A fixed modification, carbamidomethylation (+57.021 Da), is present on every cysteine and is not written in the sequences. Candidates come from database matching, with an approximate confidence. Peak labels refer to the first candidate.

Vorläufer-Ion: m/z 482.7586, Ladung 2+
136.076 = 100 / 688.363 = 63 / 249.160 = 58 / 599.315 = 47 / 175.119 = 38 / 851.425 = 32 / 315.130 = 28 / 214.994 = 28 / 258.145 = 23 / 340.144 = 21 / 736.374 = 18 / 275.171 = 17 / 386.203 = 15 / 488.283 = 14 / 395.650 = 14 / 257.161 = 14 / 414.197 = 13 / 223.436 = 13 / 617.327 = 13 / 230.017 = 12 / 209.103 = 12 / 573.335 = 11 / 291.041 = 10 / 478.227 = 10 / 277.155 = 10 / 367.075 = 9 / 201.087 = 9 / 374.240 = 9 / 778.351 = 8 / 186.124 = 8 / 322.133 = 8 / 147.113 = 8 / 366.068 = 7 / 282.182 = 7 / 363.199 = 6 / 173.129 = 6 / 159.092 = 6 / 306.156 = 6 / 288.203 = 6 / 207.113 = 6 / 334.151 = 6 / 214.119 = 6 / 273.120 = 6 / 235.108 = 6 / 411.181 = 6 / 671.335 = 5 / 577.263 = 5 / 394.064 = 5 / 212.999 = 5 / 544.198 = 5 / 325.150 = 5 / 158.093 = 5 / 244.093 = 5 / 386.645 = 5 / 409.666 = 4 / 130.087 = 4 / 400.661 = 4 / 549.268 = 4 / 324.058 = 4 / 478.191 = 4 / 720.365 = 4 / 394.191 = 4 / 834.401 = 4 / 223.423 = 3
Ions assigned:
147.11  y1
275.17  y2
374.24  y3
488.28  y4
617.33  y5
688.36  y6
851.43  y7
277.16  b2
130.09  y1-NH3
257.16  y2-H2O
258.15  y2-NH3
599.32  y5-H2O
671.34  y6-NH3
834.40  y7-NH3
249.16  a2
186.12  int NV-CO
201.09  int AE
207.11  int YA-CO
214.12  int NV
235.11  int YA
244.09  int EN
315.13  int AEN
414.20  int AENV
478.19  int YAEN
136.08  Y immonium
Call: IYAENVQK
Estimated confidence: firm
Elemental formula: C43H69N11O14
Calculated monoisotopic mass: 963.5025 Da
Share of listed intensity explained: 59%
Backbone bonds with an ion: 7 of 7
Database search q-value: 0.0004

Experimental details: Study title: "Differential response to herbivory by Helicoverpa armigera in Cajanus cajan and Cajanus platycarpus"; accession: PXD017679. Species of origin: Cajanus cajan. Experimental condition: material: leaf. The proteins had been digested by trypsin. Acquisition was done on Q Exactive HF.